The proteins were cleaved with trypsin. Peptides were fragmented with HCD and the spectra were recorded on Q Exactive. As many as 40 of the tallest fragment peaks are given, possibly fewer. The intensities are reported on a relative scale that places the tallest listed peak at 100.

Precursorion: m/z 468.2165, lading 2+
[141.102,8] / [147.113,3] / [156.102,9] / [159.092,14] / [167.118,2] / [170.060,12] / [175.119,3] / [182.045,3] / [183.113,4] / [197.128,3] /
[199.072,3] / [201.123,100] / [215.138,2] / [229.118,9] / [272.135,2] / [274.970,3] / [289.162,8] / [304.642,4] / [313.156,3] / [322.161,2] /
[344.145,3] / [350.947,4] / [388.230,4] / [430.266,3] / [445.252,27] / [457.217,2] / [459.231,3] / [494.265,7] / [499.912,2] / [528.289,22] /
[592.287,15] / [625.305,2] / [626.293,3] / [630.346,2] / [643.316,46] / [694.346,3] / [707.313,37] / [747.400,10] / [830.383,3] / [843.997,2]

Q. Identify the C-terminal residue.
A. R, that is, arginine.

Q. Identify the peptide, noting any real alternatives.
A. DIDM(+15.99)GVNR, confident, 99%

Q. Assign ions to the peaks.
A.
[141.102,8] unknown / [147.113,3] unknown / [156.102,9] unknown / [159.092,14] unknown / [167.118,2] unknown / [170.060,12] unknown / [175.119,3] y1 / [182.045,3] unknown / [183.113,4] unknown / [197.128,3] unknown /
[199.072,3] unknown / [201.123,100] a2 / [215.138,2] unknown / [229.118,9] b2 / [272.135,2] y2-NH3 / [274.970,3] unknown / [289.162,8] y2 / [304.642,4] unknown / [313.156,3] unknown / [322.161,2] unknown /
[344.145,3] b3 / [350.947,4] unknown / [388.230,4] y3 / [430.266,3] unknown / [445.252,27] y4 / [457.217,2] unknown / [459.231,3] unknown / [494.265,7] unknown / [499.912,2] unknown / [528.289,22] y5-CH4SO /
[592.287,15] y5 / [625.305,2] unknown / [626.293,3] unknown / [630.346,2] unknown / [643.316,46] y6-CH4SO / [694.346,3] unknown / [707.313,37] y6 / [747.400,10] unknown / [830.383,3] unknown / [843.997,2] unknown

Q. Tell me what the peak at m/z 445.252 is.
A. Identity of m/z 445.252: y4 - the last 4 residues (GVNR), charge 1+.

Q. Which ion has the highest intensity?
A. That's a2 at m/z 201.123, in other words the first 2 residues (DI), charge 1+, minus CO.